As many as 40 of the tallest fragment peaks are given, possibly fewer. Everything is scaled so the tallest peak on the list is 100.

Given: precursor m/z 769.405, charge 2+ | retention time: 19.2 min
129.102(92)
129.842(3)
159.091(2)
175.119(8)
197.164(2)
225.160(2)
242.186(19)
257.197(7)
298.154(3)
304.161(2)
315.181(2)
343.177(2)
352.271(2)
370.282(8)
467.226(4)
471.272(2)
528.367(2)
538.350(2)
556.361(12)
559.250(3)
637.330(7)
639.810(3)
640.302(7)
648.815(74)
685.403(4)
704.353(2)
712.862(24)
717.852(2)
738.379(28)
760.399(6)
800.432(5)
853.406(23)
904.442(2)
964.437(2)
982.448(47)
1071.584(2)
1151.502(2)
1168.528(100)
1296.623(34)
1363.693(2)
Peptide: LKKWEDTGLYER
P(correct): 0.99
Modified residues: none
Elemental formula: C70H108N18O21
Cleavages seen: 10 of 11
From protein: Isoleucine--tRNA ligase (ileS, B2UM84)
Observed mass: 1536.795 Da
Stretches of unproven order: G8-L9
Marked peaks: 159.091 is immonium W | 175.119 is y1 | 225.160 is b2-NH3 | 242.186 is b2 | 257.197 is int KK | 304.161 is y2 | 315.181 is int KW | 352.271 is b3-H2O | 370.282 is b3 | 467.226 is y3 | 528.367 is a4 | 538.350 is b4-H2O | 556.361 is b4 | 559.250 is int KWED | 637.330 is y5 | 639.810 is y10-H2O(2+) | 640.302 is y10-NH3(2+) | 648.815 is y10(2+) | 685.403 is b5 | 704.353 is y11-NH3(2+) | 712.862 is y11(2+) | 738.379 is y6 | 760.399 is precursor-H2O(2+) | 800.432 is b6 | 853.406 is y7 | 964.437 is y8-H2O | 982.448 is y8 | 1071.584 is b9 | 1151.502 is y9-NH3 | 1168.528 is y9 | 1296.623 is y10 | 1363.693 is b11

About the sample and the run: Sample from Akkermansia muciniphila ATCC BAA-835. Conditions of this sample: strain: MucT (ATCC BAA-835); material: cells; medium: basal medium; treatment: vehicle control; time: 21 h. Protein cleavage by trypsin. Acquired on Orbitrap Exploris 480 with HCD.